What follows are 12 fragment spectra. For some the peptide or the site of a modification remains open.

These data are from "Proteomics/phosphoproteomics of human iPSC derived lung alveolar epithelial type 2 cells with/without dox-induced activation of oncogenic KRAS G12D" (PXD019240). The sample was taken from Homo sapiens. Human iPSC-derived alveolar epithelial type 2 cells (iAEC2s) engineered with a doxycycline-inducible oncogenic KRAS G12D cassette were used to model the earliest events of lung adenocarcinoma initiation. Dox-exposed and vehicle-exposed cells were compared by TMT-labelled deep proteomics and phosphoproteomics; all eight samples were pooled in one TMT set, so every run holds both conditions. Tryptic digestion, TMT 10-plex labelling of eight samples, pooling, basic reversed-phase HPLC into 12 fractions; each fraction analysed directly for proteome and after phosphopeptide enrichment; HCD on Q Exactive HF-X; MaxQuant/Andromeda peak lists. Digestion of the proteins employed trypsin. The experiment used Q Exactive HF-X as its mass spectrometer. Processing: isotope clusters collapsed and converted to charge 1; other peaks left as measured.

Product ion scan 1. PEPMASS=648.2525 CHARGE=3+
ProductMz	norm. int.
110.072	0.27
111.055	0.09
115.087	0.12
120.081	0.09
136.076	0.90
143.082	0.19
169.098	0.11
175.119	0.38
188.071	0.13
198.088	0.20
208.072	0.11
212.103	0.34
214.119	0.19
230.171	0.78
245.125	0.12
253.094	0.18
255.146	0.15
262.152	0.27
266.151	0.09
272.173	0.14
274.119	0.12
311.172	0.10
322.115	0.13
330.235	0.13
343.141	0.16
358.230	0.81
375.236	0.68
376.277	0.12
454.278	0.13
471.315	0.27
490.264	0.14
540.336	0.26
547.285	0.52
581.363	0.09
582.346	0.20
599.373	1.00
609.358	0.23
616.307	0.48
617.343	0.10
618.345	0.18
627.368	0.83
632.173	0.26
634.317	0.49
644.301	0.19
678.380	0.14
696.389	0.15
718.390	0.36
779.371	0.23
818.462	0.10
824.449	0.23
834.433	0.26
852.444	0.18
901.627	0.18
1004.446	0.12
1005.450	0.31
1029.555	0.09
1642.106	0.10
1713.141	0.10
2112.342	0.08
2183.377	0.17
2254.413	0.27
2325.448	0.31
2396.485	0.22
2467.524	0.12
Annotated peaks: 175.119 (y1), 262.152 (y2), 375.236 (y3), 490.264 (y4), 547.285 (y5), 634.317 (y6), 358.230 (b1), 471.315 (b2), 245.125 (y2-NH3), 616.307 (y6-H2O), 779.371 (y7-H2O), 540.336 (b3-H3PO4), 627.368 (b4-H3PO4), 330.235 (a1), 136.076 (imm(Y)), 230.171 (tag ion)
Interpretation: [TMT6plex]-QLS[Phospho]SSS[Phospho]S[Phospho]YSGDISR
Confidence: 15%
Also possible: [TMT6plex]-QLS[Phospho]SSSS[Phospho]YS[Phospho]GDISR - 15%; [TMT6plex]-QLS[Phospho]SS[Phospho]SS[Phospho]YSGDISR - 10%; [TMT6plex]-QLS[Phospho]SSS[Phospho]SYS[Phospho]GDISR - 10%
Measured neutral mass: 1941.736 Da

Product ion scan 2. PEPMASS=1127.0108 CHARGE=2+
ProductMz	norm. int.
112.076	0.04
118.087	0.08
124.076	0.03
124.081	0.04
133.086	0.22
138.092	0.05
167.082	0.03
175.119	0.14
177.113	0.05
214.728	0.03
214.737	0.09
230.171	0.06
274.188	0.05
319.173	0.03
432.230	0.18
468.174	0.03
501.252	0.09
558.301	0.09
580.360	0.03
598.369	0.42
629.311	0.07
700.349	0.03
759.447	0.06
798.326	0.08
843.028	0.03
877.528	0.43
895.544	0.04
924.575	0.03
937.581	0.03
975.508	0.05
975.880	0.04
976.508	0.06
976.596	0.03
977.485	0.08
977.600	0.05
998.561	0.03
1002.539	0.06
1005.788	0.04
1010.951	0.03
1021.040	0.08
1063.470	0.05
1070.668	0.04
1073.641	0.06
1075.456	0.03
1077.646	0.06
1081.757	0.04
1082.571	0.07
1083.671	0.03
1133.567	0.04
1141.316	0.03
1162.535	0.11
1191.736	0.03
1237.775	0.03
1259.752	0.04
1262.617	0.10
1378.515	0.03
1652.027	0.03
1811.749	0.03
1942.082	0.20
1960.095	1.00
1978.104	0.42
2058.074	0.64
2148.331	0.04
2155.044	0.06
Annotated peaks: 175.119 (y1), 274.188 (y2), 598.369 (y5), 975.508 (y8), 432.230 (b2), 798.326 (b5), 877.528 (y8-H3PO4), 976.596 (y9-H3PO4), 1077.646 (y10-H3PO4), 501.252 (b3-H3PO4), 629.311 (b4-H3PO4), 700.349 (b5-H3PO4), 230.171 (tag ion)
Interpretation: [TMT6plex]-SDS[Phospho]QAS[Phospho]LTVPLS[Phospho]PQVVR
Confidence: 95%
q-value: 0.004
Source protein: Guanine nucleotide exchange protein SMCR8 (SMCR8, Q8TEV9)
Measured neutral mass: 2252.007 Da

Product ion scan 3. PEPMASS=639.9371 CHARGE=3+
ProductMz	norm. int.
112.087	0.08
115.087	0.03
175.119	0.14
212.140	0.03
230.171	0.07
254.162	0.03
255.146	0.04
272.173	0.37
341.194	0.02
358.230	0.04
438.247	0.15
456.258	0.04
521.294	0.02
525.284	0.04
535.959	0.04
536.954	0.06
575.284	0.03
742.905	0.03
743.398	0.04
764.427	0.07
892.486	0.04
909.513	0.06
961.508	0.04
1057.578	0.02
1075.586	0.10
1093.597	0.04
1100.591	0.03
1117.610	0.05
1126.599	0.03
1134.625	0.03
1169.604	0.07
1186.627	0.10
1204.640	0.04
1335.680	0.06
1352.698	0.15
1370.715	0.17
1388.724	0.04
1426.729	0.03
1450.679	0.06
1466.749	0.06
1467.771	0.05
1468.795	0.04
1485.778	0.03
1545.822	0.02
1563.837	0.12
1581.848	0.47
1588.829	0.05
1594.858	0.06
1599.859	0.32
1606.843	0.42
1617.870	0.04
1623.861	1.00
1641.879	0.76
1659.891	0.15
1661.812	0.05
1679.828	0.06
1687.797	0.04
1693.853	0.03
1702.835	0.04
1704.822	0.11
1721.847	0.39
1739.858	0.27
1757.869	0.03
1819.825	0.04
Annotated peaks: 175.119 (y1), 272.173 (y2), 358.230 (b1), 521.294 (b2), 764.427 (b4), 892.486 (b5), 254.162 (y2-H2O), 255.146 (y2-NH3), 341.194 (y3-H3PO4), 438.247 (y4-H3PO4), 961.508 (b6-H3PO4), 1117.610 (b7-H3PO4), 112.087 (imm(R-NH3)), 230.171 (tag ion)
Interpretation: [TMT6plex]-QYSRQS[Phospho]RS[Phospho]PS[Phospho]PR
Confidence: 90%
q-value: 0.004
Source protein: CLK4-associating serine/arginine rich protein (CLASRP, Q8N2M8)
Measured neutral mass: 1916.789 Da

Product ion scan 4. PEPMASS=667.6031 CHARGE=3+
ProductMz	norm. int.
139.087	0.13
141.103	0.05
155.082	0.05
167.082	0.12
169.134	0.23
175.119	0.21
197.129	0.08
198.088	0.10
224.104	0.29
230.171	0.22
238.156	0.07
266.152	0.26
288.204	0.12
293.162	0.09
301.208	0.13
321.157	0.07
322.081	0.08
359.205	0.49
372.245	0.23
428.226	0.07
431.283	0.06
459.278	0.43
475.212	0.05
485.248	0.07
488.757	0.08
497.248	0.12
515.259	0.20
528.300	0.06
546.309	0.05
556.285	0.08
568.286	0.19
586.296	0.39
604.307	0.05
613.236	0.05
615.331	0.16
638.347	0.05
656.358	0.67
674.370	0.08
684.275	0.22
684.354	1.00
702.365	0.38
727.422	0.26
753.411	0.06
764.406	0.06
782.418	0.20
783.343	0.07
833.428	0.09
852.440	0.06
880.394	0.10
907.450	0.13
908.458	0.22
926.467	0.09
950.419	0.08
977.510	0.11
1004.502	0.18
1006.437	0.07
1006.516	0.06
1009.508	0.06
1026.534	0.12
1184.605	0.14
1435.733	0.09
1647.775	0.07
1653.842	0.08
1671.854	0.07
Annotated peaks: 175.119 (y1), 359.205 (y3), 613.236 (y5), 684.275 (y6), 783.343 (y7), 880.394 (y8), 301.208 (b1), 372.245 (b2), 459.278 (b3), 546.309 (b4), 428.226 (y4-H3PO4), 515.259 (y5-H3PO4), 586.296 (y6-H3PO4), 782.418 (y8-H3PO4), 475.212 (y9-H3PO4^2+), 1006.437 (y10-H3PO4), 528.300 (b4-H2O), 615.331 (b5-H2O), 702.365 (b6-H3PO4), 431.283 (a3), 322.081 (internal S[Phospho]PG), 230.171 (tag ion)
Interpretation: [TMT6plex]-AASSSS[Phospho]PGS[Phospho]PVASS[Phospho]PSR
Confidence: 65%
Also possible: [TMT6plex]-AASSS[Phospho]SPGS[Phospho]PVASS[Phospho]PSR - 30%
Source protein: Golgi-specific brefeldin A-resistance guanine nucleotide exchange factor 1 (GBF1, Q92538)
Measured neutral mass: 1999.787 Da

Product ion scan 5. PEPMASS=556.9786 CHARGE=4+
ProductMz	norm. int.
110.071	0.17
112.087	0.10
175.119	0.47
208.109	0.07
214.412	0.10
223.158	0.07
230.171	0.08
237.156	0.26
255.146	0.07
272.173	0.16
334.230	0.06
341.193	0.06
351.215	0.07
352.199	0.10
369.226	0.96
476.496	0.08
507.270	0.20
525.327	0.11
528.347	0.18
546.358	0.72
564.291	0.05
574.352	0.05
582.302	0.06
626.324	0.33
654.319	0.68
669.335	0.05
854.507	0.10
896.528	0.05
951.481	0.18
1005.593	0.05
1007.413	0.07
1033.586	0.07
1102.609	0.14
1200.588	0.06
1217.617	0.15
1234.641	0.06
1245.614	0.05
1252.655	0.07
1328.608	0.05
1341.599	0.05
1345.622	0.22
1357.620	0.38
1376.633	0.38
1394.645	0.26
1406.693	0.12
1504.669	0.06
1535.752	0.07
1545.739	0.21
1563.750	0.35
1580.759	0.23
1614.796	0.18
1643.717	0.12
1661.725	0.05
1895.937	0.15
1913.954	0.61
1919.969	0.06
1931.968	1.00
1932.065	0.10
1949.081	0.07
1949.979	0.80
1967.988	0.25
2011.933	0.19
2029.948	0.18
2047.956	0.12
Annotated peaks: 175.119 (y1), 272.173 (y2), 369.226 (y3), 237.156 (b2^2+), 574.352 (b3), 255.146 (y2-NH3), 351.215 (y3-H2O), 352.199 (y3-NH3), 582.302 (y6-H3PO4), 669.335 (y7-H3PO4), 896.528 (b6-H3PO4), 1033.586 (b7-H3PO4), 1200.588 (b8-H3PO4), 1504.669 (b11-H3PO4), 546.358 (a3), 110.071 (imm(H)), 112.087 (imm(R-NH3)), 230.171 (tag ion)
Interpretation: [TMT6plex]-SRTPS[Phospho]RHS[Phospho]C[Carbamidomethyl]SGSS[Phospho]PPR
Confidence: 55%
Also possible: [TMT6plex]-SRTPS[Phospho]RHS[Phospho]C[Carbamidomethyl]SGS[Phospho]SPPR - 10%; [TMT6plex]-SRT[Phospho]PSRHS[Phospho]C[Carbamidomethyl]SGSS[Phospho]PPR - 10%
Measured neutral mass: 2223.885 Da

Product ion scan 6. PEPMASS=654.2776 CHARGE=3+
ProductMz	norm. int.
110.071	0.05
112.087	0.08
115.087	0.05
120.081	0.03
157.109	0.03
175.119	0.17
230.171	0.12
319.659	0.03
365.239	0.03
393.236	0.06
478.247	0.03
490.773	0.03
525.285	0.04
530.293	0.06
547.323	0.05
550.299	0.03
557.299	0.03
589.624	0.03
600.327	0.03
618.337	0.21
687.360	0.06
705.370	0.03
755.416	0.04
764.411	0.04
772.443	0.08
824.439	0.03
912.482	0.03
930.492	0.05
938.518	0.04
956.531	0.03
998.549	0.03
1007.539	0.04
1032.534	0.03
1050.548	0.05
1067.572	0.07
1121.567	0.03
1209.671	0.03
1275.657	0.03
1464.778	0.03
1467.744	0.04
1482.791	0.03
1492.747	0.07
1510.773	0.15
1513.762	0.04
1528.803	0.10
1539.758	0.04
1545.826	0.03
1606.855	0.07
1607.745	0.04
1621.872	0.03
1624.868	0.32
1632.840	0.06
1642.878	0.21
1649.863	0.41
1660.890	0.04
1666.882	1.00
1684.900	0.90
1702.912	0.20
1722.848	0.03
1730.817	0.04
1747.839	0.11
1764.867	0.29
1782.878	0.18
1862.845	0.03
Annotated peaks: 175.119 (y1), 618.337 (y5), 393.236 (b1), 530.293 (b2), 157.109 (y1-H2O), 687.360 (y6-H3PO4), 755.416 (b4-H3PO4), 365.239 (a1), 110.071 (imm(H)), 112.087 (imm(R-NH3)), 120.081 (imm(F)), 230.171 (tag ion)
Interpretation: [TMT6plex]-YHS[Phospho]RS[Phospho]RS[Phospho]PQAFR
Confidence: 85%
Source protein: E3 ubiquitin-protein ligase RBBP6 (RBBP6, Q7Z6E9)
Measured neutral mass: 1959.811 Da

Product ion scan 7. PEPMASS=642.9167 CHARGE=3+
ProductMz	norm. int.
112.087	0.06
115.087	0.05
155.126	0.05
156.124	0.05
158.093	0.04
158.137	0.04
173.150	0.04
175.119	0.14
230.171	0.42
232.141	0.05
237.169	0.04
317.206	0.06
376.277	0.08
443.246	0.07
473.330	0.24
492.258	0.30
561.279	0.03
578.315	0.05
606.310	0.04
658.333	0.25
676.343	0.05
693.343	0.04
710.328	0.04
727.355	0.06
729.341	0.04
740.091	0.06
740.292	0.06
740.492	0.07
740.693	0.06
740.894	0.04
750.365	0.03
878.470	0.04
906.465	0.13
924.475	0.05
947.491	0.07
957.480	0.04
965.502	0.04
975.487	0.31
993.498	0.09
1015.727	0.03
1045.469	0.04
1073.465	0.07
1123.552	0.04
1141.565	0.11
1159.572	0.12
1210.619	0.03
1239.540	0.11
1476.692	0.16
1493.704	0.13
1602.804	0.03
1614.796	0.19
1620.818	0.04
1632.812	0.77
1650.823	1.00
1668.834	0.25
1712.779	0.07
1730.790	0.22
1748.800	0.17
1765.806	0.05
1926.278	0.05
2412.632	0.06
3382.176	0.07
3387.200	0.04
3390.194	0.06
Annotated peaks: 175.119 (y1), 232.141 (y2), 492.258 (y4), 317.206 (b1), 158.093 (y1-NH3), 561.279 (y5-H3PO4), 658.333 (y6-H3PO4), 443.246 (b3-H3PO4), 606.310 (b4-H3PO4), 693.343 (b5-H3PO4), 750.365 (b6-H3PO4), 906.465 (b7-H3PO4), 1073.465 (b8-H3PO4), 112.087 (imm(R-NH3)), 230.171 (tag ion)
Interpretation: [TMT6plex]-SGS[Phospho]YSGRS[Phospho]PS[Phospho]PYGR
Confidence: 55%
Also possible: [TMT6plex]-SGSYS[Phospho]GRS[Phospho]PS[Phospho]PYGR - 15%; [TMT6plex]-S[Phospho]GSYSGRS[Phospho]PS[Phospho]PYGR - 10%
Source protein: Cyclin-dependent kinase 12 (CDK12, Q9NYV4)
Measured neutral mass: 1925.728 Da

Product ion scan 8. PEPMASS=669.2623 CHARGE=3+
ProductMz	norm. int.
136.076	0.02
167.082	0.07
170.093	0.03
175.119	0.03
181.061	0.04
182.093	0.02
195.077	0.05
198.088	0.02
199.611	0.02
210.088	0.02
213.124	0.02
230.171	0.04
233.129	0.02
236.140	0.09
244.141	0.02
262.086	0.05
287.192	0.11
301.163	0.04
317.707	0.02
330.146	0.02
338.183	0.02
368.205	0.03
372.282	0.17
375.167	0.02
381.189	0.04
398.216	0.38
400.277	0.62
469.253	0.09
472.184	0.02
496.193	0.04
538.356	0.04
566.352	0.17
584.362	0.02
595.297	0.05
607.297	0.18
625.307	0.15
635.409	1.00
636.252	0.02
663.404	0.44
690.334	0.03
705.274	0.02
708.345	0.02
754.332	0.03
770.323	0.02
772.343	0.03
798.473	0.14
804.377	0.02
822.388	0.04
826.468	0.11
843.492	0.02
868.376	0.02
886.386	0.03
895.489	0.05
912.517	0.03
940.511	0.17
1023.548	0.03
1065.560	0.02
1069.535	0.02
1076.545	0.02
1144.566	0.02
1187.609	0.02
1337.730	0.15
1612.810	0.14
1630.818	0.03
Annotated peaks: 175.119 (y1), 496.193 (y4), 287.192 (b1), 400.277 (b2), 244.141 (y2-H3PO4), 301.163 (y3-H3PO4), 398.216 (y4-H3PO4), 199.611 (y4-H3PO4^2+), 469.253 (y5-H3PO4), 636.252 (y6-H3PO4), 566.352 (b4-H3PO4), 663.404 (b5-H3PO4), 826.468 (b6-H3PO4), 940.511 (b7-H3PO4), 372.282 (a2), 262.086 (internal NM[Oxidation]), 375.167 (internal PYN), 136.076 (imm(Y)), 230.171 (tag ion)
Interpretation: [TMT6plex]-GLPS[Phospho]PYNM[Oxidation]SS[Phospho]APGS[Phospho]R
Confidence: 70%
Also possible: [TMT6plex]-GLPS[Phospho]PYNM[Oxidation]S[Phospho]SAPGS[Phospho]R - 15%
Source protein: Desmoplakin (DSP, P15924)
Measured neutral mass: 2004.765 Da

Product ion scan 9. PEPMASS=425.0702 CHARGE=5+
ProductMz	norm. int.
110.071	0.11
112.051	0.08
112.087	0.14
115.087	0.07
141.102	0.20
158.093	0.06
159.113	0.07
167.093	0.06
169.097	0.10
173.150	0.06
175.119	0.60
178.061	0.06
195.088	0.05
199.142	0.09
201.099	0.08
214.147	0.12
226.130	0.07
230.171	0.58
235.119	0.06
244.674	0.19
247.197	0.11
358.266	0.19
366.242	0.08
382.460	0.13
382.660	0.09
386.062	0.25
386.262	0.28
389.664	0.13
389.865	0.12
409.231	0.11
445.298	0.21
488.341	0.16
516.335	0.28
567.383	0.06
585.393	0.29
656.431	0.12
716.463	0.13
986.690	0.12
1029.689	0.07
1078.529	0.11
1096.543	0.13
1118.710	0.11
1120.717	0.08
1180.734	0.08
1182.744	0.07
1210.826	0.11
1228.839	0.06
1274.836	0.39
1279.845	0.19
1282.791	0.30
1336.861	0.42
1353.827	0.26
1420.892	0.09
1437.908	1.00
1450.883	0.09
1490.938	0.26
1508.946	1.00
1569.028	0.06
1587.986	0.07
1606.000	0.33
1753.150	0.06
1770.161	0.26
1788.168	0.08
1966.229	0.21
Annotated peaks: 175.119 (y1), 409.231 (y3), 1279.845 (y7), 1336.861 (y8), 1437.908 (y9), 1508.946 (y10), 1606.000 (y11), 358.266 (b1), 445.298 (b2), 516.335 (b3), 158.093 (y1-NH3), 1420.892 (y9-NH3), 1490.938 (y10-H2O), 1587.986 (y11-H2O), 214.147 (b2-H2O^2+), 488.341 (a3), 141.102 (internal AP-CO), 169.097 (internal AP), 235.119 (internal PH), 110.071 (imm(H)), 112.087 (imm(R-NH3)), 230.171 (tag ion)
Interpretation: [TMT6plex]-KSAPATGGVK[TMT6plex]K[TMT6plex]PHR
Confidence: 95%
Measured neutral mass: 2120.315 Da

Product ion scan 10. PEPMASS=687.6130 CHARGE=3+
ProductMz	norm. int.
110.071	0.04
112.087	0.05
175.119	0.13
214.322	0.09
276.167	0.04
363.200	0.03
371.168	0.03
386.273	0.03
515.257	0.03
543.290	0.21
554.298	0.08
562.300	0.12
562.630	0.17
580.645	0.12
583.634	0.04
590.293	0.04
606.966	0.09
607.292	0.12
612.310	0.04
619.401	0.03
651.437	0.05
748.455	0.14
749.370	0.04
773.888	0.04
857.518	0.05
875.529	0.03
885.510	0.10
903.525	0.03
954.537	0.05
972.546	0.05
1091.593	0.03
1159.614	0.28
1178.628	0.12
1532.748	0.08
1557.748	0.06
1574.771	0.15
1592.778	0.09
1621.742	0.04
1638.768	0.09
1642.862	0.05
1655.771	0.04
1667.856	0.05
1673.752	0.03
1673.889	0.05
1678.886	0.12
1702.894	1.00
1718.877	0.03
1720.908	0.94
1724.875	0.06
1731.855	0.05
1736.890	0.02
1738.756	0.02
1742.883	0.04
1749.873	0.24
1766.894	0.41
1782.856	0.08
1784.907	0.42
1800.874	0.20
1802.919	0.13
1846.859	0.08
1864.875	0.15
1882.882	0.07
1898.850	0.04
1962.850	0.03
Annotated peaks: 175.119 (y1), 276.167 (y2), 363.200 (y3), 607.292 (y5), 386.273 (b1), 543.290 (y5-CH4SO), 748.455 (b4-H3PO4), 885.510 (b5-H3PO4), 651.437 (a3), 110.071 (imm(H)), 112.087 (imm(R-NH3))
Interpretation: [TMT6plex]-RRHS[Phospho]HS[Phospho]HS[Phospho]PM[Oxidation]STR
Confidence: 35%
Measured neutral mass: 2059.817 Da

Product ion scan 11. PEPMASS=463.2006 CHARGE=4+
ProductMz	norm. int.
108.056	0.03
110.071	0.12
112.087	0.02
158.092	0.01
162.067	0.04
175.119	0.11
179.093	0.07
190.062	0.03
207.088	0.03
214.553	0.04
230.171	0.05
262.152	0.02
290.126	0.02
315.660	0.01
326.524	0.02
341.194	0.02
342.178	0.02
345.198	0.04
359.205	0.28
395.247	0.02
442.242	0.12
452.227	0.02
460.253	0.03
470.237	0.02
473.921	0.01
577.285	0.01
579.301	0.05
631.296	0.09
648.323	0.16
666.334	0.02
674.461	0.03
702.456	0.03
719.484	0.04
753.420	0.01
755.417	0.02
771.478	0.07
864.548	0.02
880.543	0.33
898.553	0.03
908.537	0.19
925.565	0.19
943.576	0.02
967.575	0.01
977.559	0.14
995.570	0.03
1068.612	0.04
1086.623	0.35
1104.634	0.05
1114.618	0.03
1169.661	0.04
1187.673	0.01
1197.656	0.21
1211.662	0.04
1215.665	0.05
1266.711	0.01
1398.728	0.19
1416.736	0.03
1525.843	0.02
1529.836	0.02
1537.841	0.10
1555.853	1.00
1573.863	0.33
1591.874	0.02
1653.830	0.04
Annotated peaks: 175.119 (y1), 262.152 (y2), 359.205 (y3), 345.198 (b1), 702.456 (b2), 158.092 (y1-NH3), 341.194 (y3-H2O), 342.178 (y3-NH3), 442.242 (y4-H3PO4), 579.301 (y5-H3PO4), 771.478 (b3-H3PO4), 908.537 (b4-H3PO4), 674.461 (a2), 110.071 (imm(H)), 112.087 (imm(R-NH3)), 230.171 (tag ion)
Interpretation: [TMT6plex]-DK[TMT6plex]S[Phospho]HS[Phospho]HT[Phospho]PSR
Confidence: 95%
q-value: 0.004
Source protein: Serine/arginine repetitive matrix protein 2 (SRRM2, Q9UQ35)
Measured neutral mass: 1848.773 Da

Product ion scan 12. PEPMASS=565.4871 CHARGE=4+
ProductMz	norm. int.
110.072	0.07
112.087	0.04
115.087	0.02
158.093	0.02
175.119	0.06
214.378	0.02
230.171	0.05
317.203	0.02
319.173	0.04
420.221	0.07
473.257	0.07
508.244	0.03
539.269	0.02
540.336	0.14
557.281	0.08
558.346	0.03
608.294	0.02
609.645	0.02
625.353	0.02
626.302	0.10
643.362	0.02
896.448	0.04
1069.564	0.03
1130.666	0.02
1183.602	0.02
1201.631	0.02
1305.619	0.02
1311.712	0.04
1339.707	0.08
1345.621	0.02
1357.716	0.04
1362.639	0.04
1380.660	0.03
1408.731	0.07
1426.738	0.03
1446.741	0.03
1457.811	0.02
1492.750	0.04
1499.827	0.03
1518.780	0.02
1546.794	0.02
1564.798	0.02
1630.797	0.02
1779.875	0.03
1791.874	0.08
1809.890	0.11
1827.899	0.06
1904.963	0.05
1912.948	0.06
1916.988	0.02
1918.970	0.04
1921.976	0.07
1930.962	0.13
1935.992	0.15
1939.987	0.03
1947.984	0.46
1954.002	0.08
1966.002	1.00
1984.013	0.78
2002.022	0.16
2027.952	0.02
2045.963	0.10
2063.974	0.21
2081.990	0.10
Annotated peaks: 175.119 (y1), 319.173 (y3), 420.221 (y4), 557.281 (y5), 317.203 (b1), 158.093 (y1-NH3), 539.269 (y5-H2O), 626.302 (y6-H3PO4), 896.448 (y8-H3PO4), 473.257 (b3-H3PO4), 643.362 (b5-H3PO4), 110.072 (imm(H)), 112.087 (imm(R-NH3)), 230.171 (tag ion)
Interpretation: [TMT6plex]-SS[Phospho]SLGSNRS[Phospho]NRS[Phospho]HTSGR
Confidence: 25%
Also possible: [TMT6plex]-SS[Phospho]SLGS[Phospho]NRSNRS[Phospho]HTSGR - 20%; [TMT6plex]-SSS[Phospho]LGSNRS[Phospho]NRS[Phospho]HTSGR - 20%; [TMT6plex]-SSS[Phospho]LGS[Phospho]NRSNRS[Phospho]HTSGR - 15%
Source protein: Zinc finger CCCH domain-containing protein 13 (ZC3H13, Q5T200)
Measured neutral mass: 2257.919 Da